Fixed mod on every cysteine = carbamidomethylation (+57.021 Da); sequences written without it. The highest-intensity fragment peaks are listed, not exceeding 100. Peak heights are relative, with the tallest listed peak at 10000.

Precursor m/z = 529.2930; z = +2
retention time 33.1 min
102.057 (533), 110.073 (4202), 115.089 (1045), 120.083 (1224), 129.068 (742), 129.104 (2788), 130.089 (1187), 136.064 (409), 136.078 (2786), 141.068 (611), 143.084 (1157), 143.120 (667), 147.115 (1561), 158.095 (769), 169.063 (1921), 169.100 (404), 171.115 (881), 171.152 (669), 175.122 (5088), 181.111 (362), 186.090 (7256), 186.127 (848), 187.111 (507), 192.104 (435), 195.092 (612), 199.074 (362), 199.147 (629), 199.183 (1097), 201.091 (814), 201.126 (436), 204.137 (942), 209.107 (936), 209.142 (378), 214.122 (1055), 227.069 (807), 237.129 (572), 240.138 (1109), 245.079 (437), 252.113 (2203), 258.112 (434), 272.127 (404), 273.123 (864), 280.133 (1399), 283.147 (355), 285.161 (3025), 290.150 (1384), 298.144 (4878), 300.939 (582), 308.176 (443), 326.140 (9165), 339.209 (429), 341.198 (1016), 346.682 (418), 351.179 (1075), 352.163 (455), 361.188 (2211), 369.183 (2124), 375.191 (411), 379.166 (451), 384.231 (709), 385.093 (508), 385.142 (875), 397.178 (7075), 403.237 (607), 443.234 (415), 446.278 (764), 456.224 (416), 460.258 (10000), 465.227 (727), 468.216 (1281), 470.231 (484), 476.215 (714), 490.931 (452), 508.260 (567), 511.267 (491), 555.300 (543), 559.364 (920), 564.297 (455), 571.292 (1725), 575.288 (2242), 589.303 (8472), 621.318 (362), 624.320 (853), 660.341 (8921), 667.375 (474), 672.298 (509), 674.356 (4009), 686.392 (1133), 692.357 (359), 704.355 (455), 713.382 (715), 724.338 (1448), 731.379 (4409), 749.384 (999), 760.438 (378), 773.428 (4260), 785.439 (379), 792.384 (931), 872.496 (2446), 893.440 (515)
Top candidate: GQVVVVDGER
Confidence in the match: 99%
Molecular formula: C44H76N14O16
Monoisotopic mass: 1056.5564 Da
Precursor error: +14.2 ppm
Intensity explained: 23%
Cleavages seen: 7 of 9
Annotated peaks: 186.09: b2 | 175.12: y1 | 773.43: y7 | 674.36: y6 | 285.16: b3 | 872.50: y8 | 575.29: y5 | 361.19: y3 | 169.06: b2-NH3 | 158.10: a2 | 476.22: y4 | 384.23: b4 | 102.06: Imm-E | 272.13: internal VDG

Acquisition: The sample: material: bacterial cells; medium: meat simulation medium; time: exponential growth phase. Digestion was done with trypsin. Acquisition details: instrument Q Exactive HF-X, fragmentation HCD.